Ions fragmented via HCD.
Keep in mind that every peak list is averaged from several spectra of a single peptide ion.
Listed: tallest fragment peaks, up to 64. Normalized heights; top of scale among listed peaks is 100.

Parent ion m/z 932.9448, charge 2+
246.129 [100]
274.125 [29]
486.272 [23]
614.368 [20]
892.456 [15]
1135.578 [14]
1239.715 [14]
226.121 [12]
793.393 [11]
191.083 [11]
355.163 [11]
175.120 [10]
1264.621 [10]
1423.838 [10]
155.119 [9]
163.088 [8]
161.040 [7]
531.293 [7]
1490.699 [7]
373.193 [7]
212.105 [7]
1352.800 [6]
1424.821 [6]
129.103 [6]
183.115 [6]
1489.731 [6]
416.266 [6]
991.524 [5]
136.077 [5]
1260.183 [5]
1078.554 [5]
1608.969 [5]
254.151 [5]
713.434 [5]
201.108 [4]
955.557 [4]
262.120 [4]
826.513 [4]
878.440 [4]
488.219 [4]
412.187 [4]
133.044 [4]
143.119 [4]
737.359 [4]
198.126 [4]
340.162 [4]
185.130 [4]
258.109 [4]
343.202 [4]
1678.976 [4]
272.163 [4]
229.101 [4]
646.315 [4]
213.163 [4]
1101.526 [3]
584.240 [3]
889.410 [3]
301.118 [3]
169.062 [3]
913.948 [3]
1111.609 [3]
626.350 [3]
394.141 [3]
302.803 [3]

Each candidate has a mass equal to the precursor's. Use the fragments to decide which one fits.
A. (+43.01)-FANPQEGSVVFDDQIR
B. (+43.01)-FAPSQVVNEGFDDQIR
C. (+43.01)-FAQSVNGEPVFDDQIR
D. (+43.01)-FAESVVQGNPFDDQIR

(+43.01)-FANPQEGSVVFDDQIR, choice A. Tally of matched b and y ions: 13 for A, 7 for B, 8 for C and 7 for D.

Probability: 0.99
Ion assignments:
  163.088 a1
  175.120 y1
  191.083 b1
  262.120 b2
  340.162 internal NPQ
  343.202 internal GSVV
  355.163 internal PQE
  412.187 internal PQEG
  416.266 y3
  531.293 y4
  584.240 b5-NH3
  646.315 y5
  793.393 y6
  892.456 y7
  991.524 y8
  1078.554 y9
  1135.578 y10
  1264.621 y11
  1489.731 y13